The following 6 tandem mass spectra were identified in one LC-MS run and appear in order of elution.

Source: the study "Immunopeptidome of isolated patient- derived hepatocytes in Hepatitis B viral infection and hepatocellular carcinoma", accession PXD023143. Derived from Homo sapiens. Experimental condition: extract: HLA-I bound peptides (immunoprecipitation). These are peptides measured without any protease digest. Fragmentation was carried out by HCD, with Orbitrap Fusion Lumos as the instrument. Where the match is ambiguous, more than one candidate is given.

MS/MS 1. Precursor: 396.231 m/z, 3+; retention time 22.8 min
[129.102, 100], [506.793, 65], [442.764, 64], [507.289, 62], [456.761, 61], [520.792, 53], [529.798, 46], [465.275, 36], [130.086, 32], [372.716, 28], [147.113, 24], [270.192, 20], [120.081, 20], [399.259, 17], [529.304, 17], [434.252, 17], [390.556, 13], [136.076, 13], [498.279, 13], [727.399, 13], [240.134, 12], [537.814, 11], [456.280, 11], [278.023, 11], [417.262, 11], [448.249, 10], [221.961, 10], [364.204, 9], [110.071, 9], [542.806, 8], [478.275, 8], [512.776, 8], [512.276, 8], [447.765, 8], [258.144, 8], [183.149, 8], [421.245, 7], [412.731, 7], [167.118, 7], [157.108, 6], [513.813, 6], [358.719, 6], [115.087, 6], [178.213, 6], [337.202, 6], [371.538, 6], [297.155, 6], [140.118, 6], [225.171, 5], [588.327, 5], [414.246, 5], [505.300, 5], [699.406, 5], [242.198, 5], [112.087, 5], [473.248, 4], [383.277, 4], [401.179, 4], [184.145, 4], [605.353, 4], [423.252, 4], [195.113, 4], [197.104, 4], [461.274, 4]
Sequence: RIFNGRPAQK, 99%
PTMs: none
Matched intensity: 45%
Cleavages seen: 7 of 9
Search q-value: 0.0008
Protein match: Mannan-binding lectin serine protease 1 (MASP1, P48740)
Peak annotations:
[129.102, 100] <y1-H2O>, [506.793, 65] <unknown>, [442.764, 64] <unknown>, [507.289, 62] <unknown>, [456.761, 61] <b8²⁺>, [520.792, 53] <b9²⁺>, [529.798, 46] <unknown>, [465.275, 36] <unknown>, [130.086, 32] <y1-NH3>, [372.716, 28] <b6²⁺>, [147.113, 24] <y1>, [270.192, 20] <b2>, [120.081, 20] <imm(F)>, [399.259, 17] <unknown>, [529.304, 17] <unknown>, [434.252, 17] <unknown>, [390.556, 13] <parent-NH3³⁺>, [136.076, 13] <unknown>, [498.279, 13] <unknown>, [727.399, 13] <b6-NH3>, [240.134, 12] <unknown>, [537.814, 11] <unknown>, [456.280, 11] <unknown>, [278.023, 11] <unknown>, [417.262, 11] <b3>, [448.249, 10] <b8-NH3²⁺>, [221.961, 10] <unknown>, [364.204, 9] <b6-NH3²⁺>, [110.071, 9] <unknown>, [542.806, 8] <unknown>, [478.275, 8] <unknown>, [512.776, 8] <b9-NH3²⁺ iso1>, [512.276, 8] <b9-NH3²⁺>, [447.765, 8] <unknown>, [258.144, 8] <y2-NH3>, [183.149, 8] <unknown>, [421.245, 7] <b7²⁺>, [412.731, 7] <b7-NH3²⁺>, [167.118, 7] <unknown>, [157.108, 6] <unknown>, [513.813, 6] <unknown>, [358.719, 6] <unknown>, [115.087, 6] <unknown>, [178.213, 6] <unknown>, [337.202, 6] <unknown>, [371.538, 6] <unknown>, [297.155, 6] <int PAQ>, [140.118, 6] <unknown>, [225.171, 5] <unknown>, [588.327, 5] <b5>, [414.246, 5] <unknown>, [505.300, 5] <unknown>, [699.406, 5] <unknown>, [242.198, 5] <a2>, [112.087, 5] <imm(R-NH3)>, [473.248, 4] <unknown>, [383.277, 4] <unknown>, [401.179, 4] <unknown>, [184.145, 4] <unknown>, [605.353, 4] <unknown>, [423.252, 4] <unknown>, [195.113, 4] <unknown>, [197.104, 4] <unknown>, [461.274, 4] <unknown>

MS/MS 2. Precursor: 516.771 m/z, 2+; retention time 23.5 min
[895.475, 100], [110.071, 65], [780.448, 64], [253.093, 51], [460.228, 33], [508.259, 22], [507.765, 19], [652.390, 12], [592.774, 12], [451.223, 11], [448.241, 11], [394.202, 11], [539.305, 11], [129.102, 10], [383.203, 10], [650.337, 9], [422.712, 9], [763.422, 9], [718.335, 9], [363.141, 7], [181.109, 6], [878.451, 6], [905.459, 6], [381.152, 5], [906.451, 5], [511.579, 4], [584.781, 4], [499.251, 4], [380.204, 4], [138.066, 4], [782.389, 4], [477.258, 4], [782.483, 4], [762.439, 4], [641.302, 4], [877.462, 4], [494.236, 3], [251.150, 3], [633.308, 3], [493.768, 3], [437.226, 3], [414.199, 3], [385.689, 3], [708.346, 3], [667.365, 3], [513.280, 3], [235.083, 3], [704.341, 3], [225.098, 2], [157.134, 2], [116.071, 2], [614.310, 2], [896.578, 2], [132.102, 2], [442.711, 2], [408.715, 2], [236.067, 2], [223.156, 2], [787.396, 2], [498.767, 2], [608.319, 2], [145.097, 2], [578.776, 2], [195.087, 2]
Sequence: HDQLRHGGL, 99%
PTMs: none
Matched intensity: 75%
Cleavages seen: 8 of 8
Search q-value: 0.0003
Protein match: Small glutamine-rich tetratricopeptide repeat-containing protein alpha (SGTA, O43765)
Peak annotations:
[895.475, 100] <y8>, [110.071, 65] <imm(H)>, [780.448, 64] <y7>, [253.093, 51] <b2>, [460.228, 33] <unknown>, [508.259, 22] <parent-NH3²⁺>, [507.765, 19] <parent-H2O²⁺>, [652.390, 12] <y6>, [592.774, 12] <unknown>, [451.223, 11] <b8²⁺>, [448.241, 11] <y8²⁺>, [394.202, 11] <b6²⁺>, [539.305, 11] <y5>, [129.102, 10] <unknown>, [383.203, 10] <y4>, [650.337, 9] <b5>, [422.712, 9] <b7²⁺>, [763.422, 9] <y7-NH3>, [718.335, 9] <unknown>, [363.141, 7] <b3-H2O>, [181.109, 6] <unknown>, [878.451, 6] <y8-NH3>, [905.459, 6] <unknown>, [381.152, 5] <b3>, [906.451, 5] <unknown>, [511.579, 4] <unknown>, [584.781, 4] <unknown>, [499.251, 4] <unknown>, [380.204, 4] <unknown>, [138.066, 4] <unknown>, [782.389, 4] <unknown>, [477.258, 4] <unknown>, [782.483, 4] <unknown>, [762.439, 4] <unknown>, [641.302, 4] <unknown>, [877.462, 4] <y8-H2O>, [494.236, 3] <b4>, [251.150, 3] <unknown>, [633.308, 3] <b5-NH3>, [493.768, 3] <unknown>, [437.226, 3] <unknown>, [414.199, 3] <b7-NH3²⁺>, [385.689, 3] <b6-NH3²⁺>, [708.346, 3] <unknown>, [667.365, 3] <unknown>, [513.280, 3] <int DQLR>, [235.083, 3] <b2-H2O>, [704.341, 3] <unknown>, [225.098, 2] <a2>, [157.134, 2] <unknown>, [116.071, 2] <unknown>, [614.310, 2] <unknown>, [896.578, 2] <unknown>, [132.102, 2] <y1>, [442.711, 2] <b8-NH3²⁺>, [408.715, 2] <unknown>, [236.067, 2] <unknown>, [223.156, 2] <unknown>, [787.396, 2] <b6>, [498.767, 2] <unknown>, [608.319, 2] <unknown>, [145.097, 2] <unknown>, [578.776, 2] <unknown>, [195.087, 2] <int HG>

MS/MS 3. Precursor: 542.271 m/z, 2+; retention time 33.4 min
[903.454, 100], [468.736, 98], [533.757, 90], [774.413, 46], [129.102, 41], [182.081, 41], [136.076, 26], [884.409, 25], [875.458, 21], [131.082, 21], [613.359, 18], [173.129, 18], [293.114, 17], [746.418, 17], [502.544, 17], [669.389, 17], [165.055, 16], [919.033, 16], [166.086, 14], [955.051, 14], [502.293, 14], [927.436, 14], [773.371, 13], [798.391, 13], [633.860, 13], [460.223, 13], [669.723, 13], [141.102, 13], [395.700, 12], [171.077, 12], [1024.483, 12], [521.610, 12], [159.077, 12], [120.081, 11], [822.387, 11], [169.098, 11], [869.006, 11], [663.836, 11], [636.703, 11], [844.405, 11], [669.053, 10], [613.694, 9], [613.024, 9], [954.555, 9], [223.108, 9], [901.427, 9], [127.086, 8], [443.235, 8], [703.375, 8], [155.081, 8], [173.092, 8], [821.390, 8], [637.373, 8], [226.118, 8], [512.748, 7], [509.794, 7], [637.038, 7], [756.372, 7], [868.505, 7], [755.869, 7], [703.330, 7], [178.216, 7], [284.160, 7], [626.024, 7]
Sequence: REQYGRAGF, 99%
PTMs: none
Matched intensity: 20%
Cleavages seen: 5 of 8
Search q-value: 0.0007
Protein match: Transcription factor GATA-4 (GATA4, P43694)
Peak annotations:
[903.454, 100] <unknown>, [468.736, 98] <unknown>, [533.757, 90] <parent-NH3²⁺>, [774.413, 46] <unknown>, [129.102, 41] <unknown>, [182.081, 41] <unknown>, [136.076, 26] <imm(Y)>, [884.409, 25] <unknown>, [875.458, 21] <unknown>, [131.082, 21] <unknown>, [613.359, 18] <unknown>, [173.129, 18] <unknown>, [293.114, 17] <unknown>, [746.418, 17] <unknown>, [502.544, 17] <unknown>, [669.389, 17] <unknown>, [165.055, 16] <unknown>, [919.033, 16] <unknown>, [166.086, 14] <y1>, [955.051, 14] <unknown>, [502.293, 14] <unknown>, [927.436, 14] <y8>, [773.371, 13] <b6-NH3>, [798.391, 13] <y7>, [633.860, 13] <unknown>, [460.223, 13] <unknown>, [669.723, 13] <unknown>, [141.102, 13] <unknown>, [395.700, 12] <b6²⁺>, [171.077, 12] <unknown>, [1024.483, 12] <unknown>, [521.610, 12] <unknown>, [159.077, 12] <unknown>, [120.081, 11] <imm(F)>, [822.387, 11] <unknown>, [169.098, 11] <unknown>, [869.006, 11] <unknown>, [663.836, 11] <unknown>, [636.703, 11] <unknown>, [844.405, 11] <b7-NH3>, [669.053, 10] <unknown>, [613.694, 9] <unknown>, [613.024, 9] <unknown>, [954.555, 9] <unknown>, [223.108, 9] <y2>, [901.427, 9] <b8-NH3>, [127.086, 8] <unknown>, [443.235, 8] <unknown>, [703.375, 8] <unknown>, [155.081, 8] <unknown>, [173.092, 8] <unknown>, [821.390, 8] <unknown>, [637.373, 8] <unknown>, [226.118, 8] <unknown>, [512.748, 7] <unknown>, [509.794, 7] <unknown>, [637.038, 7] <unknown>, [756.372, 7] <unknown>, [868.505, 7] <unknown>, [755.869, 7] <unknown>, [703.330, 7] <unknown>, [178.216, 7] <unknown>, [284.160, 7] <unknown>, [626.024, 7] <unknown>
Apparently also in the isolation window: SLARTSSAEY (2+), giving 182.081 [y1] | 703.375 [b7] | 774.413 [b8] | 884.409 [y8] | 903.454 [b9]

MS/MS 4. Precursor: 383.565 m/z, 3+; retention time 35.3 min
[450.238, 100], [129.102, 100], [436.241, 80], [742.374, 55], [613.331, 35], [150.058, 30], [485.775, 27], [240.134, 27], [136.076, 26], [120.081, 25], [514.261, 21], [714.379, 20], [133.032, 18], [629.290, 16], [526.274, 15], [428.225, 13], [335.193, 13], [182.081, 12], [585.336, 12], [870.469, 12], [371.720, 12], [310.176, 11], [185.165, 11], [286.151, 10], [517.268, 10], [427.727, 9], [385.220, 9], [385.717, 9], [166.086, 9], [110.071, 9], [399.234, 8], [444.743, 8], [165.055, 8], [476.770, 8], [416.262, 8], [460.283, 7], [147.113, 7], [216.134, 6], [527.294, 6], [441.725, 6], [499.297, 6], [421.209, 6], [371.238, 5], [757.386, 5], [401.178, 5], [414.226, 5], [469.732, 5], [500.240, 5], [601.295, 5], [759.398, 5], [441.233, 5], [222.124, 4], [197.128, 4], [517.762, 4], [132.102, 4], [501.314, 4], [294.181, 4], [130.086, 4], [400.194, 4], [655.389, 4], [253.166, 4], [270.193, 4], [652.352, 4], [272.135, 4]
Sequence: RELQKLSKF, 90%
PTMs: none
Matched intensity: 8%
Cleavages seen: 6 of 8
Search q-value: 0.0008
Protein match: Aurora kinase A (AURKA, O14965)
Peak annotations:
[450.238, 100] <unknown>, [129.102, 100] <unknown>, [436.241, 80] <unknown>, [742.374, 55] <unknown>, [613.331, 35] <unknown>, [150.058, 30] <unknown>, [485.775, 27] <unknown>, [240.134, 27] <unknown>, [136.076, 26] <unknown>, [120.081, 25] <imm(F)>, [514.261, 21] <unknown>, [714.379, 20] <unknown>, [133.032, 18] <unknown>, [629.290, 16] <unknown>, [526.274, 15] <unknown>, [428.225, 13] <unknown>, [335.193, 13] <unknown>, [182.081, 12] <unknown>, [585.336, 12] <unknown>, [870.469, 12] <unknown>, [371.720, 12] <unknown>, [310.176, 11] <unknown>, [185.165, 11] <unknown>, [286.151, 10] <b2>, [517.268, 10] <unknown>, [427.727, 9] <unknown>, [385.220, 9] <unknown>, [385.717, 9] <unknown>, [166.086, 9] <y1>, [110.071, 9] <unknown>, [399.234, 8] <b3>, [444.743, 8] <unknown>, [165.055, 8] <unknown>, [476.770, 8] <unknown>, [416.262, 8] <unknown>, [460.283, 7] <unknown>, [147.113, 7] <unknown>, [216.134, 6] <unknown>, [527.294, 6] <b4>, [441.725, 6] <unknown>, [499.297, 6] <a4>, [421.209, 6] <unknown>, [371.238, 5] <a3>, [757.386, 5] <unknown>, [401.178, 5] <unknown>, [414.226, 5] <unknown>, [469.732, 5] <unknown>, [500.240, 5] <unknown>, [601.295, 5] <unknown>, [759.398, 5] <unknown>, [441.233, 5] <unknown>, [222.124, 4] <unknown>, [197.128, 4] <unknown>, [517.762, 4] <unknown>, [132.102, 4] <unknown>, [501.314, 4] <unknown>, [294.181, 4] <y2>, [130.086, 4] <unknown>, [400.194, 4] <unknown>, [655.389, 4] <b5>, [253.166, 4] <unknown>, [270.193, 4] <unknown>, [652.352, 4] <unknown>, [272.135, 4] <unknown>

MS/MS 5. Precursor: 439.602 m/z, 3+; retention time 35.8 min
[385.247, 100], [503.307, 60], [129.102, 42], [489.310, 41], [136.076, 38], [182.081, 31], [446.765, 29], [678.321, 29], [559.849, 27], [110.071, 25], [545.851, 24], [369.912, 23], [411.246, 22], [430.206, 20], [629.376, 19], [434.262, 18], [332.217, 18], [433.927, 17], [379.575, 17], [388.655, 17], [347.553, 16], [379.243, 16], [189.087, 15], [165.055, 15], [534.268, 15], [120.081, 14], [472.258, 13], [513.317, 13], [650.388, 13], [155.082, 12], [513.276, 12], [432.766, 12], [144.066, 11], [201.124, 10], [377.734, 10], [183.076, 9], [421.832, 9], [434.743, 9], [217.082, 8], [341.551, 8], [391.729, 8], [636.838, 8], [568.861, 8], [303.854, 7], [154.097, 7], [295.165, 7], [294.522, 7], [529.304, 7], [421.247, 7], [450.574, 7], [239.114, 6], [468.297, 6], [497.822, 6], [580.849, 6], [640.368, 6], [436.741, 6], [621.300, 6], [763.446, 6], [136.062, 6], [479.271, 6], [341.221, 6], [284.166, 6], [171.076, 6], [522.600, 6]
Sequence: RLQRQRAILY, 90%
PTMs: none
Matched intensity: 26%
Cleavages seen: 4 of 9
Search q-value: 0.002
Protein match: Large ribosomal subunit protein eL8 (RPL7A, P62424)
Peak annotations:
[385.247, 100] <unknown>, [503.307, 60] <b8-NH3²⁺>, [129.102, 42] <unknown>, [489.310, 41] <unknown>, [136.076, 38] <imm(Y)>, [182.081, 31] <y1>, [446.765, 29] <b7-NH3²⁺>, [678.321, 29] <unknown>, [559.849, 27] <b9-NH3²⁺>, [110.071, 25] <unknown>, [545.851, 24] <unknown>, [369.912, 23] <unknown>, [411.246, 22] <b6-NH3²⁺>, [430.206, 20] <unknown>, [629.376, 19] <unknown>, [434.262, 18] <parent-NH3³⁺ iso1>, [332.217, 18] <unknown>, [433.927, 17] <parent-NH3³⁺>, [379.575, 17] <unknown>, [388.655, 17] <unknown>, [347.553, 16] <unknown>, [379.243, 16] <unknown>, [189.087, 15] <unknown>, [165.055, 15] <unknown>, [534.268, 15] <unknown>, [120.081, 14] <unknown>, [472.258, 13] <unknown>, [513.317, 13] <unknown>, [650.388, 13] <unknown>, [155.082, 12] <unknown>, [513.276, 12] <unknown>, [432.766, 12] <unknown>, [144.066, 11] <unknown>, [201.124, 10] <unknown>, [377.734, 10] <unknown>, [183.076, 9] <unknown>, [421.832, 9] <unknown>, [434.743, 9] <unknown>, [217.082, 8] <unknown>, [341.551, 8] <unknown>, [391.729, 8] <unknown>, [636.838, 8] <unknown>, [568.861, 8] <unknown>, [303.854, 7] <unknown>, [154.097, 7] <unknown>, [295.165, 7] <y2>, [294.522, 7] <unknown>, [529.304, 7] <unknown>, [421.247, 7] <unknown>, [450.574, 7] <unknown>, [239.114, 6] <unknown>, [468.297, 6] <unknown>, [497.822, 6] <unknown>, [580.849, 6] <y9²⁺>, [640.368, 6] <unknown>, [436.741, 6] <unknown>, [621.300, 6] <unknown>, [763.446, 6] <y6>, [136.062, 6] <unknown>, [479.271, 6] <unknown>, [341.221, 6] <unknown>, [284.166, 6] <unknown>, [171.076, 6] <unknown>, [522.600, 6] <unknown>

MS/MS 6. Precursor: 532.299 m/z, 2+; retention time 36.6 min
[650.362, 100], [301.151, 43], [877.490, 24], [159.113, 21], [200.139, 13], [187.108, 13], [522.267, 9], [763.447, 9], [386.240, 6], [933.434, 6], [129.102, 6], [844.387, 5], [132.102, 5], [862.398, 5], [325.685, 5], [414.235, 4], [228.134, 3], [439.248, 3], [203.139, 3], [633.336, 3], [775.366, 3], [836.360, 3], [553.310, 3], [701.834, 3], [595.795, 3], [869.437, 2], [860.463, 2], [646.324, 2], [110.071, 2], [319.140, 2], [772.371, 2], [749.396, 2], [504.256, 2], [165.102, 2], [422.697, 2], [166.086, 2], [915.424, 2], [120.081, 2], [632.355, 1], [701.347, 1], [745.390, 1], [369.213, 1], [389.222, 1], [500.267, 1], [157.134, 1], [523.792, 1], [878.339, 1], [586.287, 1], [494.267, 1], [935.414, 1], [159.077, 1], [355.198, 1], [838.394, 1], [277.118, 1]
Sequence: SVNIPYSRK, 99%
PTMs: none
Matched intensity: 76%
Cleavages seen: 4 of 8
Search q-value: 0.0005
Protein match: Aldehyde oxidase (AOX1, Q06278)
Peak annotations:
[650.362, 100] <y5>, [301.151, 43] <b3>, [877.490, 24] <y7>, [159.113, 21] <a2>, [200.139, 13] <int NI-CO>, [187.108, 13] <b2>, [522.267, 9] <unknown>, [763.447, 9] <y6>, [386.240, 6] <a4>, [933.434, 6] <unknown>, [129.102, 6] <y1-H2O>, [844.387, 5] <unknown>, [132.102, 5] <unknown>, [862.398, 5] <unknown>, [325.685, 5] <y5²⁺>, [414.235, 4] <b4>, [228.134, 3] <int NI>, [439.248, 3] <y7²⁺>, [203.139, 3] <unknown>, [633.336, 3] <y5-NH3>, [775.366, 3] <unknown>, [836.360, 3] <unknown>, [553.310, 3] <y4>, [701.834, 3] <unknown>, [595.795, 3] <unknown>, [869.437, 2] <unknown>, [860.463, 2] <y7-NH3>, [646.324, 2] <unknown>, [110.071, 2] <unknown>, [319.140, 2] <unknown>, [772.371, 2] <unknown>, [749.396, 2] <unknown>, [504.256, 2] <int PYSR>, [165.102, 2] <unknown>, [422.697, 2] <unknown>, [166.086, 2] <unknown>, [915.424, 2] <unknown>, [120.081, 2] <unknown>, [632.355, 1] <y5-H2O>, [701.347, 1] <unknown>, [745.390, 1] <unknown>, [369.213, 1] <unknown>, [389.222, 1] <unknown>, [500.267, 1] <unknown>, [157.134, 1] <unknown>, [523.792, 1] <unknown>, [878.339, 1] <unknown>, [586.287, 1] <unknown>, [494.267, 1] <unknown>, [935.414, 1] <unknown>, [159.077, 1] <unknown>, [355.198, 1] <unknown>, [838.394, 1] <unknown>, [277.118, 1] <unknown>
Apparently also in the isolation window: KLM[Oxidation]EQESAL (2+), giving 132.102 [y1] | 203.139 [y2] | 389.222 [b3] | 646.324 [b5] | 775.366 [b6] | 862.398 [b7] | 933.434 [b8]